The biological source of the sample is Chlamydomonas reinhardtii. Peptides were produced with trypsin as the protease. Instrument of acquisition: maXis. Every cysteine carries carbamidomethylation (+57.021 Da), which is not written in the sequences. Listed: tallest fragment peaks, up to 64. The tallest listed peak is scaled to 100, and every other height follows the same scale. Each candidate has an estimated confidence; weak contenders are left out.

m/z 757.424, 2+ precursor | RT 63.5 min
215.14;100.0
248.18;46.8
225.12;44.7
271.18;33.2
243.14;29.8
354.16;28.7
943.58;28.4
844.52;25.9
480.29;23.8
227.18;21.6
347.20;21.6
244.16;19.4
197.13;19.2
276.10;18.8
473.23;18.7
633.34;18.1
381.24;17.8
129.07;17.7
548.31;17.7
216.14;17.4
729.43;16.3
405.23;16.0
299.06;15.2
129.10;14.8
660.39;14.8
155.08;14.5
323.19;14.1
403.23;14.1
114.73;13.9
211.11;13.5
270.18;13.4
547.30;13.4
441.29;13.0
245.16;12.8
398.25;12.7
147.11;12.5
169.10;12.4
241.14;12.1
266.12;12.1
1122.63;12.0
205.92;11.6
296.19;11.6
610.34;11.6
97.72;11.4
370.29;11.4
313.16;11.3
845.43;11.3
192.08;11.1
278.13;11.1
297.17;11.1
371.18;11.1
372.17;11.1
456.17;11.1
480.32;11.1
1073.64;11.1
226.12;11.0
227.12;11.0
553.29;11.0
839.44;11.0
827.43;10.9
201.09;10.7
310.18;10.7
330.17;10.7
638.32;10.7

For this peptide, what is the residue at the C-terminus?
Lysine, symbol K.

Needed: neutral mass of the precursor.
1512.833 Da, found by subtracting 1.00728 from the m/z and multiplying the difference by 2.

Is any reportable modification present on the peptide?
No, there is none to report.

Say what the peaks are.
215.14 a2
225.12 b2-H2O
243.14 b2
354.16 b3-H2O
943.58 y9
844.52 y8
347.20 y3
129.10 y1-H2O
660.39 y6
547.30 y5
147.11 y1
330.17 y3-NH3

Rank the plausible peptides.
ELEAQVALLTVEAK, probability 99%

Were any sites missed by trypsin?
No missed sites.

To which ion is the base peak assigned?
What appears at m/z 215.14 is a2, namely the first 2 residues (EL), charge 1+, minus CO.

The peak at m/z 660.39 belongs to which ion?
The signal at m/z 660.39 corresponds to y6, namely the last 6 residues (LTVEAK), charge 1+.

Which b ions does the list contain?
b2.